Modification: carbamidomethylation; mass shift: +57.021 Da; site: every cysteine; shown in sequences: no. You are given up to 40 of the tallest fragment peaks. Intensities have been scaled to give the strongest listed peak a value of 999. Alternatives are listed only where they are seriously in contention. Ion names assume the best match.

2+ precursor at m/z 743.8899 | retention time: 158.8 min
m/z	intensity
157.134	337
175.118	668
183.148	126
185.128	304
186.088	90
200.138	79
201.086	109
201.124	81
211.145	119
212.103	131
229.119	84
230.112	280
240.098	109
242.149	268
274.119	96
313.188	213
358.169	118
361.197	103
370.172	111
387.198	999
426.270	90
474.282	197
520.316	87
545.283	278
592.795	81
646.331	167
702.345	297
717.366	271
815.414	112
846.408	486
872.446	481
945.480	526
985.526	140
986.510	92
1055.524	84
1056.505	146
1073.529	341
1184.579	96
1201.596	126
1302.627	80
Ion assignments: 175.118: y1, 361.197: y2, 474.282: y3, 646.331: y5, 717.366: y6, 846.408: y7, 945.480: y8, 1073.529: y9, 1201.596: y10, 1302.627: y11, 185.128: b2, 1055.524: y9-H2O, 1056.505: y9-NH3, 1184.579: y10-NH3, 592.795: y10-NH3++, 157.134: a2, 201.086: internal EA, 201.124: internal VE-CO, 212.103: internal TQ-H2O, 229.119: internal VE, 230.112: internal TQ, 358.169: internal TQQ
Suggested sequence: ALTQQVEAGDIWR
Confidence: very likely, 90%
Formula: C65H103N19O21; Theoretical neutral mass: 1485.7576 Da; Protein's organism: Cupriavidus metallidurans; Termini: one end was not made by the enzyme; Order not shown by the fragments: A1-L2, G9-D10

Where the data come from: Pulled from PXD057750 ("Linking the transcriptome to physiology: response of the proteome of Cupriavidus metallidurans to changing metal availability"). Origin (species): Cupriavidus metallidurans CH34. Experimental condition: medium: Tris-buffered mineral salt medium with sodium gluconate. The proteins were cleaved with trypsin. Instrument used: Orbitrap Exploris 480. Fragmentation used: HCD.